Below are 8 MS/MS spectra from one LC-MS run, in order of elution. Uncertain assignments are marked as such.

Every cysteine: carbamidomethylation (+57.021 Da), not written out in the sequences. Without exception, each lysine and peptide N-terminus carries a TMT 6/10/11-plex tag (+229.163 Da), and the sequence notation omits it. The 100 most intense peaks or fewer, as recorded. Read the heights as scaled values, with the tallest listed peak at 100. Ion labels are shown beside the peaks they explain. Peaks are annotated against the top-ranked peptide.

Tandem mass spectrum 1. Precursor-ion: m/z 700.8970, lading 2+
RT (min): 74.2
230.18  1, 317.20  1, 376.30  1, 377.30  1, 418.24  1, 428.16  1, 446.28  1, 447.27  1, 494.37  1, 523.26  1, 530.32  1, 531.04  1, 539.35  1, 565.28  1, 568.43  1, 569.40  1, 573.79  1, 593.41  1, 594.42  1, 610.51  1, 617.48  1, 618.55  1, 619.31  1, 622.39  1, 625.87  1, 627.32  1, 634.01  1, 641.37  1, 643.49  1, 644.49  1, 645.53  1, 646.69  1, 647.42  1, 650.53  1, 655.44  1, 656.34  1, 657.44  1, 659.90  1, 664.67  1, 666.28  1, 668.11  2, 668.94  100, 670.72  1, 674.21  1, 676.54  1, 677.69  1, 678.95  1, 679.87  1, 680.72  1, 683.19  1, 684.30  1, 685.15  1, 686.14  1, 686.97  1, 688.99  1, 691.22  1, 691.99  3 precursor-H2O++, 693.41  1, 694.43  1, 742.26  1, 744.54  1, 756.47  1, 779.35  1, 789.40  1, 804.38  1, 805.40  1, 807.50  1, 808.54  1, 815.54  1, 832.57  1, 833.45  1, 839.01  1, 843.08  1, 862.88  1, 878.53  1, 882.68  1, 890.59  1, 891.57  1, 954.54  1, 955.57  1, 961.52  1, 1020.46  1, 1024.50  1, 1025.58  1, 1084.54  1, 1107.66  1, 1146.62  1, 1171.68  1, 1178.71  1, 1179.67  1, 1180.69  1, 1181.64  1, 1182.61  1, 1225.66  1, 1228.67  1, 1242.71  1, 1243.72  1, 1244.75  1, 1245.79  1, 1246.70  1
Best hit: SEFTLM[Oxidation]AK [0.90]

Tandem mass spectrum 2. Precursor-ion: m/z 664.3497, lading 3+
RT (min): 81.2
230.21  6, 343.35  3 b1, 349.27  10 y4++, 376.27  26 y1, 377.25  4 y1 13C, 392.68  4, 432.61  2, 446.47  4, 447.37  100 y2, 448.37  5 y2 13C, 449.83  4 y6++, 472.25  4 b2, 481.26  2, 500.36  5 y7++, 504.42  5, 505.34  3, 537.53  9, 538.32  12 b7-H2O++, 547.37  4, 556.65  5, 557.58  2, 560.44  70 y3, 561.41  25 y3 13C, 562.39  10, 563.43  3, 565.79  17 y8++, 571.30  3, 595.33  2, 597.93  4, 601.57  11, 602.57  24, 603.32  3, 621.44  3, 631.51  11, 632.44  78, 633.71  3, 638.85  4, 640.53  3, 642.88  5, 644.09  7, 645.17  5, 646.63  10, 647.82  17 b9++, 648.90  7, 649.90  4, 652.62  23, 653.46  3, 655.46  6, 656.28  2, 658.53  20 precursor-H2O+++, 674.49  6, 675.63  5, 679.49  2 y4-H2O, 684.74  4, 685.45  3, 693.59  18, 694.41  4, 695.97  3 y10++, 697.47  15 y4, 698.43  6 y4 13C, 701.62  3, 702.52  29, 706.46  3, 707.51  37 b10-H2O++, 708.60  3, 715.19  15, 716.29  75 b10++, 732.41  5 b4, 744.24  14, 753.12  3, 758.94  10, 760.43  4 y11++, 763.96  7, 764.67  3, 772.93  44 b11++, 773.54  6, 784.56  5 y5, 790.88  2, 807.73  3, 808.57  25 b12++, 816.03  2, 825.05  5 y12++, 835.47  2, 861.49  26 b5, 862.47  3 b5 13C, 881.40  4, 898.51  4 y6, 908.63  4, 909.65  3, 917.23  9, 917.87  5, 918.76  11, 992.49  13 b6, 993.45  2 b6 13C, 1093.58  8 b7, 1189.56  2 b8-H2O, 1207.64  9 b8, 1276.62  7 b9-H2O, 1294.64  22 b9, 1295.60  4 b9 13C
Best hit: IEEMEMTNSHLAK [0.99]

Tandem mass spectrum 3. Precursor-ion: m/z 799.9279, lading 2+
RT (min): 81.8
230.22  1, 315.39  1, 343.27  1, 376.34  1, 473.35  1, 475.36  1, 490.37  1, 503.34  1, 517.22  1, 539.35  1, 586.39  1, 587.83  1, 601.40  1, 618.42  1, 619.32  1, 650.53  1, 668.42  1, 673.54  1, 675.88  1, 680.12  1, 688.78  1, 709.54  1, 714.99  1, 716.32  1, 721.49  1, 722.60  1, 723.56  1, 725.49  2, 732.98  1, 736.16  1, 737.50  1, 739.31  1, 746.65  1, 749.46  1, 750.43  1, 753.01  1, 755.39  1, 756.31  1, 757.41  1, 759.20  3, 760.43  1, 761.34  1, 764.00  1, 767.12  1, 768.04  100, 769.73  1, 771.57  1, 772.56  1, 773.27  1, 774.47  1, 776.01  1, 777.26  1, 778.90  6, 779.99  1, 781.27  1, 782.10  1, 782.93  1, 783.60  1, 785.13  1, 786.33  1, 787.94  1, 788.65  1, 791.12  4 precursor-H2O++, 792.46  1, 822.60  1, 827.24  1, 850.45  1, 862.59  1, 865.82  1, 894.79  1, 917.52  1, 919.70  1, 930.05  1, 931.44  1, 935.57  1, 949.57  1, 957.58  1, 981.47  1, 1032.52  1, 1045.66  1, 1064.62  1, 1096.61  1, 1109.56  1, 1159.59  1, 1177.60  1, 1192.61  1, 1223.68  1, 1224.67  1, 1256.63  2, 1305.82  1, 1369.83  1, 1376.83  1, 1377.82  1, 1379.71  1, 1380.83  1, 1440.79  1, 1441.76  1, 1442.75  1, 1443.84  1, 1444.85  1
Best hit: LCM[Oxidation]SLMQNK [0.80] or LCMSLM[Oxidation]QNK [0.10]
The doubt is over which residue is modified.

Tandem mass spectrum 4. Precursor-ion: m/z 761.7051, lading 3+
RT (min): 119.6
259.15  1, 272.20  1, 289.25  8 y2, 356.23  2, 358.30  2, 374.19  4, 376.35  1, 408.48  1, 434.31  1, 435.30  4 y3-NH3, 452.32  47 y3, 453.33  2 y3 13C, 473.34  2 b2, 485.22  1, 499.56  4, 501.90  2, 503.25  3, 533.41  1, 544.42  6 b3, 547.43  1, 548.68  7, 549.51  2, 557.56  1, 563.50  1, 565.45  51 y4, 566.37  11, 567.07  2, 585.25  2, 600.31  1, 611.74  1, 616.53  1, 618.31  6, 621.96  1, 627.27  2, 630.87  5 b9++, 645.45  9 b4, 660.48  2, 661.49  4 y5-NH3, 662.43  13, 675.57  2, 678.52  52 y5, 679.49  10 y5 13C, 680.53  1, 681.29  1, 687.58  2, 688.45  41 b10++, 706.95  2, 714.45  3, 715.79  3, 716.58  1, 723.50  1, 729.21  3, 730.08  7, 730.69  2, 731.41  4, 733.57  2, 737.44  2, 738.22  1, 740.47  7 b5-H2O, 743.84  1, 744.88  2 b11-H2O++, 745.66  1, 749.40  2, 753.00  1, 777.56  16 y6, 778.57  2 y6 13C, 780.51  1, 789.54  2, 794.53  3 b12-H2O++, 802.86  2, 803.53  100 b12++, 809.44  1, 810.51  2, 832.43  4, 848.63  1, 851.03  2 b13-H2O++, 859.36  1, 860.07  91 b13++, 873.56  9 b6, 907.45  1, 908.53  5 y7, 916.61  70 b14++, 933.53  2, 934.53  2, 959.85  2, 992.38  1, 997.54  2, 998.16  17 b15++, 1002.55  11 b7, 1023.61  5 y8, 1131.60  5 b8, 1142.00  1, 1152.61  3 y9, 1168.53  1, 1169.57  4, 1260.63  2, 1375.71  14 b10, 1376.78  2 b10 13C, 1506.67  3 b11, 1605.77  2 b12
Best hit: QDATLDEEEDMVIIYNR [0.99]

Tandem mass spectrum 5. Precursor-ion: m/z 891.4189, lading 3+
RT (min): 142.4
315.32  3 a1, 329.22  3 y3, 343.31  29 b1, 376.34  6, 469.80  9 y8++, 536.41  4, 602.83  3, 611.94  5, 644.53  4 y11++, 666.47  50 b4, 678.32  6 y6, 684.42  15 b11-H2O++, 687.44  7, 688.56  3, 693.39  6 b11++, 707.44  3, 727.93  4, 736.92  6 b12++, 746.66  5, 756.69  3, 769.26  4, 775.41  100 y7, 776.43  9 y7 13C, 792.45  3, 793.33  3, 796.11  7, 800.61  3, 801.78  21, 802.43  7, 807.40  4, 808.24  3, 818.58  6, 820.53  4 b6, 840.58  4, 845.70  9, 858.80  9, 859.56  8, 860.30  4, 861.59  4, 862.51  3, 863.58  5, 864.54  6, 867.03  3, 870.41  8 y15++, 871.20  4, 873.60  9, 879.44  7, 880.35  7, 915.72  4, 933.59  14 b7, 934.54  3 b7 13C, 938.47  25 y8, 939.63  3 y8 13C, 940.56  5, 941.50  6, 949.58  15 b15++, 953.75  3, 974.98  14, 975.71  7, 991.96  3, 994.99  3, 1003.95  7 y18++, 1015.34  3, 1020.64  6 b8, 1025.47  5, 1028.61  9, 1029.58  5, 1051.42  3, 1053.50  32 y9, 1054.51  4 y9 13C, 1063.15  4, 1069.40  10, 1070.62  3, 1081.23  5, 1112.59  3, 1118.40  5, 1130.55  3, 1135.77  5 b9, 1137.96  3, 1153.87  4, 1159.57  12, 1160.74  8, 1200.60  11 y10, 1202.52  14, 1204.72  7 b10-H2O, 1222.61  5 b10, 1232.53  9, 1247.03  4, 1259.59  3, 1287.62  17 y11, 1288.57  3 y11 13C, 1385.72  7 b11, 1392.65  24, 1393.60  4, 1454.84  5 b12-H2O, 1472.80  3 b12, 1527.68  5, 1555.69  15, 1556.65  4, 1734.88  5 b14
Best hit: LPPEPGLSDSYSFDYPSDM[Oxidation]GPR [0.99]

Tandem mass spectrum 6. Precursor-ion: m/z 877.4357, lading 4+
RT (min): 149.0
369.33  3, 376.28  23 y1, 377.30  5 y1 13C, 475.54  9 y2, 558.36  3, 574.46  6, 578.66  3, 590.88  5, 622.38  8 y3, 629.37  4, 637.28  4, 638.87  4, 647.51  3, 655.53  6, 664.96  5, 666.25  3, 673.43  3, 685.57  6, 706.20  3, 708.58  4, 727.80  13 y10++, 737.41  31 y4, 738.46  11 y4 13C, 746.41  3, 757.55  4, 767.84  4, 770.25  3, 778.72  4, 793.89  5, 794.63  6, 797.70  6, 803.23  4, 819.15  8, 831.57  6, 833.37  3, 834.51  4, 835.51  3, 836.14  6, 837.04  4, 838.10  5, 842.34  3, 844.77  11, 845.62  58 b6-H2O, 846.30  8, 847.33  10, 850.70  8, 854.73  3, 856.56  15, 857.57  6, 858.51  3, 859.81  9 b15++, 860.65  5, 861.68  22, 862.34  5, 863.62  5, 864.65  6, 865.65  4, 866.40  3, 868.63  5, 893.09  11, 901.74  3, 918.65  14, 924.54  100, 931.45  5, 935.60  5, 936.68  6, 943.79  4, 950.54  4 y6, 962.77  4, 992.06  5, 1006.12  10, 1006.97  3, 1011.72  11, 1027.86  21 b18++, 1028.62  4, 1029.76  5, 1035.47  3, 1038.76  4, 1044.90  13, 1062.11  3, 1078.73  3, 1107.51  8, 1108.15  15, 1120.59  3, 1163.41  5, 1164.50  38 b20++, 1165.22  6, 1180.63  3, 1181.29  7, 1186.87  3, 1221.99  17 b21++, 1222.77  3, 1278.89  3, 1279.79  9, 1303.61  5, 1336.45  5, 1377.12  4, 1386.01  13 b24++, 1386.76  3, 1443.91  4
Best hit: GADINYANVDGLTALHQACIDDNVDM[Oxidation]VK [0.99]

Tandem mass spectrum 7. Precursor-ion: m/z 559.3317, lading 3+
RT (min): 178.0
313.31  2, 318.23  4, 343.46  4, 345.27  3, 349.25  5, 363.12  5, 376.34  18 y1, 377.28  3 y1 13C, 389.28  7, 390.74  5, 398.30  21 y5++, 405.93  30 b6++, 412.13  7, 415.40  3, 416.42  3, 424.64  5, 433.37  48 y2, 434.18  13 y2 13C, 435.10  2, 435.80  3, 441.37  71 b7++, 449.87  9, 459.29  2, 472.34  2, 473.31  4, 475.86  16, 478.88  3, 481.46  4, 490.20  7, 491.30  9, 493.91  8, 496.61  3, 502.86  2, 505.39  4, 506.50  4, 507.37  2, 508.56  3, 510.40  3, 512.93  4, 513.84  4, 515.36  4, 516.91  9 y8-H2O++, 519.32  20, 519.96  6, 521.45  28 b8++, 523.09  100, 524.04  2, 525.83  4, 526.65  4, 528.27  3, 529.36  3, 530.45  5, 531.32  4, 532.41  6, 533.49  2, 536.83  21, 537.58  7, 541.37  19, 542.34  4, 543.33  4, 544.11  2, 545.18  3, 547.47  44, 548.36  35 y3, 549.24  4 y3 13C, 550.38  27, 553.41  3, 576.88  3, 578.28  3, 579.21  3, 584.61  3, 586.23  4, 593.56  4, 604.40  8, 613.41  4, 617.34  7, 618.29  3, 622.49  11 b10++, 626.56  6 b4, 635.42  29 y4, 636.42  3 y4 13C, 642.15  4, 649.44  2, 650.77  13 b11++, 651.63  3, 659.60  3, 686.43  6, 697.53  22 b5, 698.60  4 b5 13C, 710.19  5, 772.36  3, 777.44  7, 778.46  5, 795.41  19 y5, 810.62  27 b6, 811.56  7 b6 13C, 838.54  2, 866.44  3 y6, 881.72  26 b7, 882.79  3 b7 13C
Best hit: LGLLALACSDGK [0.99]

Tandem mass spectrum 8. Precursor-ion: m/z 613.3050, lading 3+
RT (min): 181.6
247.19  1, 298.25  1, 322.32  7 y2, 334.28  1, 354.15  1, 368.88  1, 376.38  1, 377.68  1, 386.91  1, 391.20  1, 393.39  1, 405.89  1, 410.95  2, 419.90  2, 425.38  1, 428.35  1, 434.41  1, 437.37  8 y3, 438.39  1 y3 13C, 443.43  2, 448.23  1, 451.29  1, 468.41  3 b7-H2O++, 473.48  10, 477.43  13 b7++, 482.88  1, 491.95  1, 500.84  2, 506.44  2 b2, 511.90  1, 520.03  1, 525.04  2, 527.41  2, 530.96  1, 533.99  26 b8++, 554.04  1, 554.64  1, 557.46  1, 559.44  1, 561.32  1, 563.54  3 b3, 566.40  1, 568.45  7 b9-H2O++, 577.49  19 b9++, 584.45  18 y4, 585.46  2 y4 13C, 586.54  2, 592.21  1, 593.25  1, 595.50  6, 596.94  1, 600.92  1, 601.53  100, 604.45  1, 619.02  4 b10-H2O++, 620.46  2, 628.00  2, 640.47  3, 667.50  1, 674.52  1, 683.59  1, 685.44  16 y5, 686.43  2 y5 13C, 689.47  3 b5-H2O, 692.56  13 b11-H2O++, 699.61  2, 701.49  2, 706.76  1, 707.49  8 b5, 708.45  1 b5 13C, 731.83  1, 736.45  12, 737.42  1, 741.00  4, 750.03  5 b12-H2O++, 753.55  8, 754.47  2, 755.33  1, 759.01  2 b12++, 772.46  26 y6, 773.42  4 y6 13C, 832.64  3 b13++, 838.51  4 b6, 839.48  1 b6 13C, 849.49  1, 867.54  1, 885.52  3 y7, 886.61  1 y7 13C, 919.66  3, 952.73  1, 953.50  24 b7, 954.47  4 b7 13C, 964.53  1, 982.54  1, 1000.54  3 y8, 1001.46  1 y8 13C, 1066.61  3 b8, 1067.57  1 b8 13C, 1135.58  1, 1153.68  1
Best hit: YLGGSMDLSTFDFR [0.99]

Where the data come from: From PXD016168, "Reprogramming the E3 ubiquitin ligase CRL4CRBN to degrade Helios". Material from Homo sapiens was analysed. Sample details: run type: fraction series; strain: Jurkat; material: cells; health: T-cell acute lymphoblastic leukemia cell line; time: 4 hours; tmt channels: vehicle (DMSO) x3, ALV1 1 µM, ALV2 1 µM; fraction: 23. The sample was digested using trypsin. Spectra were recorded on Orbitrap Fusion Lumos using CID fragmentation. Fragments were measured at unit resolution, so match them within 0.5 m/z.